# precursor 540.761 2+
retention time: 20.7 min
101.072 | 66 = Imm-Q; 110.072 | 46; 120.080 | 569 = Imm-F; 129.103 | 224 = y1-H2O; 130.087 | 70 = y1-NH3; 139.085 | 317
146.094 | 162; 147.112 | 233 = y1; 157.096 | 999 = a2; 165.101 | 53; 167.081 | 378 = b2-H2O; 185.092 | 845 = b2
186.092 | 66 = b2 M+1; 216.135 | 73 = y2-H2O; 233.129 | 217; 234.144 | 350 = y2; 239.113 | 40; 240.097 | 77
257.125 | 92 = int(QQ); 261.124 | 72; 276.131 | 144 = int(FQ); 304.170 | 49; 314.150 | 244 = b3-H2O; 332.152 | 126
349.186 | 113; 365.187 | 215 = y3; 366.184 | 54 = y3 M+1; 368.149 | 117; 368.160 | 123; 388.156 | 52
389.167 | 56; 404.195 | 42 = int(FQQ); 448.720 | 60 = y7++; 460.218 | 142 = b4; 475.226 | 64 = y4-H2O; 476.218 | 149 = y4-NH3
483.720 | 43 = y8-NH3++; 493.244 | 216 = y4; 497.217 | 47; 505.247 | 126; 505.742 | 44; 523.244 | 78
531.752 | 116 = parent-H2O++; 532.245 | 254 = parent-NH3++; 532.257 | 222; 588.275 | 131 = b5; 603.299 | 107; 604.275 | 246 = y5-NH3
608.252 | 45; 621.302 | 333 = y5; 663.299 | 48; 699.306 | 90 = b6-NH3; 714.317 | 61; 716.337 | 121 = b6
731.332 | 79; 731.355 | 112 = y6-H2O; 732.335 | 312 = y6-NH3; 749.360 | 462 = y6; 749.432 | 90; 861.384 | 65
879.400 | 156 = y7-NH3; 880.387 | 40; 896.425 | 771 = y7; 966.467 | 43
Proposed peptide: (+26)-ASFQQQMSK, highly likely, 90%
Modified residues: an acetaldehyde adduct on the N-terminus
Observed mass: 1079.507 Da
Residues whose order the peaks leave open: A1-S2

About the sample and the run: Sample origin: Vitis vinifera. Sample details: material: leaf apoplastic fluid; extract: apoplastic proteins, methanol/ammonium acetate precipitated, in-gel trypsin digest. Protease for the digest: trypsin. Spectrometer: TripleTOF 6600.